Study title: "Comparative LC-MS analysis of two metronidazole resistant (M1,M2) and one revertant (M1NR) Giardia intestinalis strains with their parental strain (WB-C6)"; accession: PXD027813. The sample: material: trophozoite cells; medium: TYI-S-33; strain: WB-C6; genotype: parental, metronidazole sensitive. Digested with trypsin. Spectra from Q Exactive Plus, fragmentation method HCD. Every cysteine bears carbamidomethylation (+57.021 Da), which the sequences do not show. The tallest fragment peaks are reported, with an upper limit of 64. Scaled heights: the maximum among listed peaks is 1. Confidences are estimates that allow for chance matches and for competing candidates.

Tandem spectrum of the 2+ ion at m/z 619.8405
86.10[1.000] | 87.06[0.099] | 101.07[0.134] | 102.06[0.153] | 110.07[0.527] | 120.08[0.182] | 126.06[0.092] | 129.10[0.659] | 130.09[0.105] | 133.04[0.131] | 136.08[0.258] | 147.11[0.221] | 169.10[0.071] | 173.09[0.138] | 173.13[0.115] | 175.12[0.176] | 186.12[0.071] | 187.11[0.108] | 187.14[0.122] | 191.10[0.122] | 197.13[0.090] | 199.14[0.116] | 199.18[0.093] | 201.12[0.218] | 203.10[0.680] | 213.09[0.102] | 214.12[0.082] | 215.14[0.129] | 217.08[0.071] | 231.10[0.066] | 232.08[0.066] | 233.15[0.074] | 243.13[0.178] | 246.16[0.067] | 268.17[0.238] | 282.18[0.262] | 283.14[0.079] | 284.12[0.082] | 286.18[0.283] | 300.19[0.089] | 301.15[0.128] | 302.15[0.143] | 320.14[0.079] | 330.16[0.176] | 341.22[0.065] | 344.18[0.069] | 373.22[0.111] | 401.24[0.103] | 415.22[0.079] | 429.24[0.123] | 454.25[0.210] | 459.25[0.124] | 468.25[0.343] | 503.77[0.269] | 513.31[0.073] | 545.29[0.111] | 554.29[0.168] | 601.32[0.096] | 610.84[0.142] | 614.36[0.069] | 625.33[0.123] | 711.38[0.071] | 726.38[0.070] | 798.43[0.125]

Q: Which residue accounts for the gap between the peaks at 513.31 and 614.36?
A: For a gap of 101.05, the match is threonine (T), with residue mass 101.05.

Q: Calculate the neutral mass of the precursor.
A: It comes to 1237.666 Da, via (m/z − 1.00728) × 2.

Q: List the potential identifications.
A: KGDIVTPSHATL
How sure: 99%
Competing matches: none in contention

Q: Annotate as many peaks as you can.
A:
m/z 233.15: y2
m/z 625.33: y6
m/z 726.38: y7
m/z 186.12: b2
m/z 301.15: b3
m/z 513.31: b5
m/z 614.36: b6
m/z 798.43: b8
m/z 468.25: b9^2
m/z 503.77: b10^2
m/z 554.29: b11^2
m/z 215.14: y2-H2O
m/z 286.18: y3-H2O
m/z 169.10: b2-NH3
m/z 283.14: b3-H2O
m/z 284.12: b3-NH3
m/z 459.25: b9-H2O^2
m/z 545.29: b11-H2O^2
m/z 610.84: parent-H2O^2
m/z 429.24: internal-DIVT
m/z 86.10: immonium L/I
m/z 110.07: immonium H

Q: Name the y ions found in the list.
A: y2, y6 and y7.

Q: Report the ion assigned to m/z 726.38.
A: m/z 726.38: y7, the last 7 residues (TPSHATL), charge 1+.

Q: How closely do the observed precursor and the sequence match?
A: The error is -0.2 ppm, given a calculated m/z of 619.8406.

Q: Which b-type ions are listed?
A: b2, b3, b5, b6, b8, b9, b10 and b11.